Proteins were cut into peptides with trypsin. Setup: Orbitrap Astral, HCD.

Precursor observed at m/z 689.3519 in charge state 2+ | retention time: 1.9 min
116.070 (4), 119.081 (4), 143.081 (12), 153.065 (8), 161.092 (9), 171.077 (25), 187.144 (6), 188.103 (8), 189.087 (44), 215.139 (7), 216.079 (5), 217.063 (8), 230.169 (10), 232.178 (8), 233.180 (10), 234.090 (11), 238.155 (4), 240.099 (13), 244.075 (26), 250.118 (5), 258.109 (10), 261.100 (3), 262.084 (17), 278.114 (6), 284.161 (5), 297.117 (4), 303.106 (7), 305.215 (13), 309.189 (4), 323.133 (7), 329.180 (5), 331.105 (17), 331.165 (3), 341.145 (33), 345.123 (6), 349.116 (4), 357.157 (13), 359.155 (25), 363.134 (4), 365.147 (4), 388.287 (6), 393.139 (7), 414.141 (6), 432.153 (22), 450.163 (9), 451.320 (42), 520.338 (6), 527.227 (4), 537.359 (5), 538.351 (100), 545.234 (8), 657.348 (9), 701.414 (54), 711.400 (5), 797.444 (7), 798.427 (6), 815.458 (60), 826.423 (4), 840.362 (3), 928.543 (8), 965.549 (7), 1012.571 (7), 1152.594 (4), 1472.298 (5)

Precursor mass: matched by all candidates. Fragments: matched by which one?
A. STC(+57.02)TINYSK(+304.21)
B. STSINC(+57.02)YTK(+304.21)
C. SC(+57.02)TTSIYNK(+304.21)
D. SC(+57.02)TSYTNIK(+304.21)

The answer is A.

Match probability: 99%
Peak assignments: a2 at 161.092, b2-H2O at 171.077, internal TI-CO at 187.144, b2 at 189.087, internal TI at 215.139, internal TC(+57.02)-CO at 234.090, internal TC(+57.02)-H2O at 244.075, internal NY-CO at 250.118, internal TC(+57.02) at 262.084, internal NY at 278.114, whole tag at 305.215, internal TIN at 329.180, b3-H2O at 331.105, internal TC(+57.02)T-H2O at 345.123, b3 at 349.116, internal TC(+57.02)T at 363.134, internal NYS at 365.147, b4-H2O at 432.153, b4 at 450.163, y1 at 451.320, y2-H2O at 520.338, y2 at 538.351, b5-H2O at 545.234, y3 at 701.414, y4-H2O at 797.444, y4-NH3 at 798.427, y4 at 815.458, b7 at 840.362, y5 at 928.543, y6-NH3 at 1012.571